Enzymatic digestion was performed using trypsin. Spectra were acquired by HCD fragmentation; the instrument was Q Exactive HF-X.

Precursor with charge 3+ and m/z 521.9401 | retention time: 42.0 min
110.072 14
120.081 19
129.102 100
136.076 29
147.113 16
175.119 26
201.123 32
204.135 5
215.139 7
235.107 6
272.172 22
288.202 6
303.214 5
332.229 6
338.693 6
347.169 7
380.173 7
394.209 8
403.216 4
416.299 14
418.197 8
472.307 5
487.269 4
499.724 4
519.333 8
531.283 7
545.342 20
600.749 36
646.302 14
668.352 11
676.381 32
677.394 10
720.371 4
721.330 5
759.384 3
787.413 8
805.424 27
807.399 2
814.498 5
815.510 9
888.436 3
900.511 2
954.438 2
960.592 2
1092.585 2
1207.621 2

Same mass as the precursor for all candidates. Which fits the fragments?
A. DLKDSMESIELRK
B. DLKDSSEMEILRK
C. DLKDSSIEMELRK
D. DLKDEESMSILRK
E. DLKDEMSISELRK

Answer: C, DLKDSSIEMELRK. Matched b and y ions by option: 7 for A, 7 for B, 13 for C, 6 for D and 7 for E.

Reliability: 0.99
Matched peaks:
y(1)	147.11
y(2)	303.21
y(3)	416.30
y(4)	545.34
y(5)	676.38
y(5)++	338.69
y(6)	805.42
y(6)++	403.22
y(9)	1092.59
y(11)++	668.35
b(6)	646.30
b(7)	759.38
b(8)	888.44
y(1)-H2O	129.10
y(6)-H2O	787.41
y(6)-H2O++	394.21
a(2)	201.12
internal KDSS	418.20